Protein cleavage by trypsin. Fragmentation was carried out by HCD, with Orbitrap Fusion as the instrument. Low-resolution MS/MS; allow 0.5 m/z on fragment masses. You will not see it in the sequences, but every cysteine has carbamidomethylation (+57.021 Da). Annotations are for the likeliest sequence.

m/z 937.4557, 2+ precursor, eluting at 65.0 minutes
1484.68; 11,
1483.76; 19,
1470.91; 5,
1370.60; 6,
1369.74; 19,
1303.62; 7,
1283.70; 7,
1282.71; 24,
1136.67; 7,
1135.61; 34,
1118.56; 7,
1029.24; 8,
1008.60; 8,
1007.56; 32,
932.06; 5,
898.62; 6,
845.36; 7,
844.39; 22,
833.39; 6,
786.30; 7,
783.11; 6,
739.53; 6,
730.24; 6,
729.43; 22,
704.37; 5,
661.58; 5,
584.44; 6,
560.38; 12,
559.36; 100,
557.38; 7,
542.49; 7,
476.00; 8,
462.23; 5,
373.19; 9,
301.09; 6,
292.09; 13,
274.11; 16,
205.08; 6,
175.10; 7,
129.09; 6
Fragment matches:
m/z 175.10: y1
m/z 462.23: y4
m/z 559.36: y5
m/z 729.43: y7
m/z 844.39: y8
m/z 1007.56: y9
m/z 1135.61: y10
m/z 1282.71: y11
m/z 1369.74: y12
m/z 1483.76: y13
m/z 205.08: b2
m/z 292.09: b3
m/z 739.53: b7
m/z 1118.56: y10-NH3
m/z 783.11: y14-H2O 2+
m/z 274.11: b3-H2O
m/z 373.19: b4-H2O
m/z 560.38: y5 isotope
m/z 730.24: y7 isotope
m/z 845.36: y8 isotope
m/z 1008.60: y9 isotope
m/z 1136.67: y10 isotope
m/z 1283.70: y11 isotope
m/z 1370.60: y12 isotope
m/z 1484.68: y13 isotope
Sequence: GFSVNSFQYDGIPSTVR, 0.99
Calculated mass: 1872.9006 Da; Mass error: -2.0 ppm; Cleavages seen: 12 of 16; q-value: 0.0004; Residues whose order the peaks leave open: G1-F2, G11-I12, S14-V16